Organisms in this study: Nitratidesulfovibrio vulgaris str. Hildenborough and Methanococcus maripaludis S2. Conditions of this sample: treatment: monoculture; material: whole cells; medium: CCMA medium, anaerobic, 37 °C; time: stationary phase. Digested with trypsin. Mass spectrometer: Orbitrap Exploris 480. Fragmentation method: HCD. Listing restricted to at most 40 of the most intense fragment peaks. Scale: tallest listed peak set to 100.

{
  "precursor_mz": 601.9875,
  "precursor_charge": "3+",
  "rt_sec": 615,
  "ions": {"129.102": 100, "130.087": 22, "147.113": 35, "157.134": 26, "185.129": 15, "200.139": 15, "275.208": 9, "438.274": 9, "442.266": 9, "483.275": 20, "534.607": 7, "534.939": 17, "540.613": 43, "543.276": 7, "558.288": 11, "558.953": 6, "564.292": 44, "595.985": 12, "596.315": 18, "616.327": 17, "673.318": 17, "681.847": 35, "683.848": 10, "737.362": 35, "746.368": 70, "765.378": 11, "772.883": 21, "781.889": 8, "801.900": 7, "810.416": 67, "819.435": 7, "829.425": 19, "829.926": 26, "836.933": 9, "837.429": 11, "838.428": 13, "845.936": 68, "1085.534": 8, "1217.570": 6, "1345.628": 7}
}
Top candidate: IAKEMHEIREEYKK
Probability correct: 99%
Other possibilities: n/a
Mods: none; Molecular formula: C79H130N22O24S; Calculated mass: 1802.9349 Da; Precursor mass error: +3.2 ppm; Cleavages seen: 9 of 13; Source protein: Ornithine cyclodeaminase (MMP1218, Q6LXX7); Position in protein: 189-202; Taxon: Methanococcus maripaludis; Neutral mass: 1802.941 Da; Stretches of unproven order: H6-E7, I8-E11
Peaks accounted for:
m/z 129.102: y1-H2O
m/z 130.087: y1-NH3
m/z 147.113: y1
m/z 157.134: a2
m/z 185.129: b2
m/z 200.139: internal-AK
m/z 275.208: y2
m/z 438.274: y3
m/z 442.266: b4
m/z 483.275: y7 2+
m/z 540.613: y12 3+
m/z 564.292: y13 3+
m/z 595.985: precursor-H2O 3+
m/z 596.315: precursor-NH3 3+
m/z 616.327: y9 2+
m/z 681.847: y10 2+
m/z 683.848: b11 2+
m/z 737.362: y11-H2O 2+
m/z 746.368: y11 2+
m/z 765.378: b12 2+
m/z 801.900: y12-NH3 2+
m/z 810.416: y12 2+
m/z 829.425: b13 2+
m/z 829.926: b13 2+ isotope
m/z 836.933: y13-H2O 2+
m/z 837.429: y13-NH3 2+
m/z 845.936: y13 2+